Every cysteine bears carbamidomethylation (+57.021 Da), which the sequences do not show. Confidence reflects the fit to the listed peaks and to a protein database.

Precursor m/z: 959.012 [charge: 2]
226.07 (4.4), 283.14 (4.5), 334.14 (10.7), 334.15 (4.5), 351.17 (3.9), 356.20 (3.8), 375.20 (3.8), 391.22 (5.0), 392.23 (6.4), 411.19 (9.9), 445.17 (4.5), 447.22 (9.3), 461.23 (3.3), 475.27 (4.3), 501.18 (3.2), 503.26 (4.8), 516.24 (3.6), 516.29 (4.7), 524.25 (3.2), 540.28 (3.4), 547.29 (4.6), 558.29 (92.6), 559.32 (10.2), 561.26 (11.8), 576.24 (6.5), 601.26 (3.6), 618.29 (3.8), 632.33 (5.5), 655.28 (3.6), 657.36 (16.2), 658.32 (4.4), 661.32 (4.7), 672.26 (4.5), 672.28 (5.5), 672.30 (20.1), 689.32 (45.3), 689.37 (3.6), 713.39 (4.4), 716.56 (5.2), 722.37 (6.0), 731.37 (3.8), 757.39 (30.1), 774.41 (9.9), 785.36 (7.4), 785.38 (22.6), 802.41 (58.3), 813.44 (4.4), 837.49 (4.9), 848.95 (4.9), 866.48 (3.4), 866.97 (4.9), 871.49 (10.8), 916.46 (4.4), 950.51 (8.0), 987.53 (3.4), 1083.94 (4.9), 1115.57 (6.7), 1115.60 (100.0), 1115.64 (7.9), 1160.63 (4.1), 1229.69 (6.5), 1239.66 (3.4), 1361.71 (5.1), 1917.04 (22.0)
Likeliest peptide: ADFLNQLPFLTVPDQAK - 0.99
Elemental formula: C89H137N21O26; Calculated monoisotopic mass: 1916.0044 Da; Intensity explained: 61%; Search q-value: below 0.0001; From protein: Uncharacterized protein (CCNA_01026, A0A0H3C6A8); Position in protein: 126-142; Species: Caulobacter vibrioides; Measured neutral mass: 1916.009 Da; Residues the ladder does not order: A1-F3, P8-F9, L10-T11, D14-K17
Fragment ions: 334.14: b3, 375.20: internal FLN, 447.22: b4, 461.23: y4, 503.26: internal FLNQ, 540.28: y5-18, 558.29: y5, 561.26: b5, 657.36: y6, 672.30: b6-17, 689.32: b6, 774.41: a7, 785.38: b7-17, 802.41: b7, 871.49: y8, 950.51: precursor-17^2, 1115.60: y10

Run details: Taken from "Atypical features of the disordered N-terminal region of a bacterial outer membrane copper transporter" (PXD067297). Taxonomy: Caulobacter vibrioides NA1000. Sample details: strain: NA1000; medium: PYE. The proteins underwent trypsin digestion. Instrument for these spectra: timsTOF Pro.